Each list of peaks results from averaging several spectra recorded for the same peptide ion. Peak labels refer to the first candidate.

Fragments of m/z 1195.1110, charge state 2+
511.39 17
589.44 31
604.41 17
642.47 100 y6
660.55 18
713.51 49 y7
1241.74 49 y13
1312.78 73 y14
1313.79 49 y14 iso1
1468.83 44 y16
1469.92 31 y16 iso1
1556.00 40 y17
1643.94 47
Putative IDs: {"GGYWVALSSGVAADEAAAAPTVAVR": 0.90}
Bond coverage: 6 of 24
Order not shown by the fragments: G1-S8, G10-V11, A13-A18, P20-R25

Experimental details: Taxonomy: Zea mays. Fragmentation method: HCD. Fragment tolerance: 0.5 m/z.